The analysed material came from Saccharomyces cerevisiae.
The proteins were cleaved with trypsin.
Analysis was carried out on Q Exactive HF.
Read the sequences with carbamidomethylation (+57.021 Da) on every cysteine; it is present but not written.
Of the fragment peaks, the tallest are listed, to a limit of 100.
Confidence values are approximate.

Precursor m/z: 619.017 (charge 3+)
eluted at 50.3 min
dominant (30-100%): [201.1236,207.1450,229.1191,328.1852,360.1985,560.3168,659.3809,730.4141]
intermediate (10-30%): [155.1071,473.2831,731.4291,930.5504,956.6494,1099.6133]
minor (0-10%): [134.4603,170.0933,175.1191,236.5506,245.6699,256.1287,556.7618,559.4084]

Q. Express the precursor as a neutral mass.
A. First m/z − 1.00728, then × 3: 1854.029 Da.

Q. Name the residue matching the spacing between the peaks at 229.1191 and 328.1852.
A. The residue matching the gap of 99.0661 is valine (V), residue mass 99.0684.

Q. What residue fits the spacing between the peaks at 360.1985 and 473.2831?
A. The step is 113.0846; leucine or isoleucine (L/I) has residue mass 113.0841 and matches it.

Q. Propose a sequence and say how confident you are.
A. DIVLTQSPASLAVSLGQR
Probability correct: 99%

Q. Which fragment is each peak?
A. 175.1191 y1 | 201.1236 a2 | 229.1191 b2 | 256.1287 internal-SPA | 328.1852 b3 | 360.1985 y3 | 473.2831 y4 | 560.3168 y5 | 659.3809 y6 | 730.4141 y7 | 930.5504 y9

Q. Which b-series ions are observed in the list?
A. b2 and b3.

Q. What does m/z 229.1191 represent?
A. What appears at m/z 229.1191 is b2, namely the first 2 residues (DI), charge 1+.

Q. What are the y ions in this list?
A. y1, y3, y4, y5, y6, y7 and y9.

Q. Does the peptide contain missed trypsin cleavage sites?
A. No missed sites.